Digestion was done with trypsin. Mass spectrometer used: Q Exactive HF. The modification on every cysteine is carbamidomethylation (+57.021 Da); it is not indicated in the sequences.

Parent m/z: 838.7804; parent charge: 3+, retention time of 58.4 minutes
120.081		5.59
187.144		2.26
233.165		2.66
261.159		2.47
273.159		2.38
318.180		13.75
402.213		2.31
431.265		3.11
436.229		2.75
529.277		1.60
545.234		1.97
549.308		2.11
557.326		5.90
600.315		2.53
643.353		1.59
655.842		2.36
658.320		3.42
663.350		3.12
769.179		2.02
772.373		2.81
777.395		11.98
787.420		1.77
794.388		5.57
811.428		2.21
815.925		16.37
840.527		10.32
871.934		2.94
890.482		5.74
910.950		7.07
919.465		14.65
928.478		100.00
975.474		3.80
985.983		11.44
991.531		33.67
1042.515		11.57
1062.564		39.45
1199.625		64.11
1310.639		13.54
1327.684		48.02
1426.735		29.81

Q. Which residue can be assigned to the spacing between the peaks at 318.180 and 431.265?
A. Spacing 113.085 -> leucine or isoleucine (L/I), residue mass 113.084.

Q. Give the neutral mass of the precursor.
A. M = (m/z − 1.00728) × 3 = 2513.319 Da.

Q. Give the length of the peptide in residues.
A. The peptide is 23 residues long.

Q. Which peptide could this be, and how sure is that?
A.
1. GLFIIDPQGFVQHATINNLGFGR [secure, 99%]

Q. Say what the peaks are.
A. {"436.229": "y4", "549.308": "y5", "663.350": "y6", "777.395": "y7", "890.482": "y8", "991.531": "y9", "1062.564": "y10", "1199.625": "y11", "600.315": "y11 2+", "1327.684": "y12", "1426.735": "y13", "787.420": "y14 2+", "815.925": "y15 2+", "928.478": "y17 2+", "985.983": "y18 2+", "318.180": "b3", "431.265": "b4", "1310.639": "y12-NH3", "919.465": "y17-H2O 2+", "233.165": "int. LF-CO", "261.159": "int. LF", "529.277": "int. PQGFV", "120.081": "imm. F"}

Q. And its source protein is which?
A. thioredoxin-dependent peroxiredoxin (PPAR00522_LOCUS1529, A0A7S0UQA0, Polytomella parva), residues 173 to 195; it is shared, with other genes numbering 1.

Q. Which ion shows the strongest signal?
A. The signal at m/z 928.478 is annotated y17 2+: the last 17 residues (PQGFVQHATINNLGFGR), charge 2+.

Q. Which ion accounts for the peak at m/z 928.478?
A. At m/z 928.478 the ion is y17 2+, which denotes the last 17 residues (PQGFVQHATINNLGFGR), charge 2+.

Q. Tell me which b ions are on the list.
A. b3 and b4.